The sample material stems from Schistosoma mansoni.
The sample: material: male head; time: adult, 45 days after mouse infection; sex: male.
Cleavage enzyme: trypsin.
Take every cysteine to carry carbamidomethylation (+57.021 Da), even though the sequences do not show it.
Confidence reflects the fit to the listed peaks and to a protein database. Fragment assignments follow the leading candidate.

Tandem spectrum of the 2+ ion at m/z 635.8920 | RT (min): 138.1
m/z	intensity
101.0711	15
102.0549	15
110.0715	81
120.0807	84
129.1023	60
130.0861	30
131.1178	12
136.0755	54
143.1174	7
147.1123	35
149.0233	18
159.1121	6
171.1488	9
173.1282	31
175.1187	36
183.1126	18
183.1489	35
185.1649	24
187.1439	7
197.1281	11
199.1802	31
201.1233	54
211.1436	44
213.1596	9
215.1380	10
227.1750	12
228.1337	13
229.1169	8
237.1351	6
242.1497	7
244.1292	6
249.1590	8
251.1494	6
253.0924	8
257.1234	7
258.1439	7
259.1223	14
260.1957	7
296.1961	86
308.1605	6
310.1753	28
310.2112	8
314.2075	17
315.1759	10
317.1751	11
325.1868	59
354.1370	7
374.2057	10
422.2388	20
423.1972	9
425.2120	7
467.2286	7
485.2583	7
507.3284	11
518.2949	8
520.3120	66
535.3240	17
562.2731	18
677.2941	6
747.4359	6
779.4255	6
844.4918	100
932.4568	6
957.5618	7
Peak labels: 129.1023 [y1-H2O] | 130.0861 [y1-NH3] | 136.0755 [Imm-Y] | 147.1123 [y1] | 173.1282 [a2] | 183.1126 [b2-H2O] | 201.1233 [b2] | 296.1961 [b3-H2O] | 310.1753 [y2] | 314.2075 [b3] | 325.1868 [PLN internal] | 374.2057 [PIY internal] | 422.2388 [PLNP internal] | 520.3120 [y4] | 535.3240 [PLNPI internal] | 747.4359 [y6] | 844.4918 [y7]
Possible peptides:
1) LSIIPLNPIYK	firm
Mods: none; Calculated monoisotopic mass: 1269.7697 Da; Explained intensity: 50%; Precursor neutral mass: 1269.769 Da; Residues the ladder does not order: L1-S2, L6-N7, P8-I9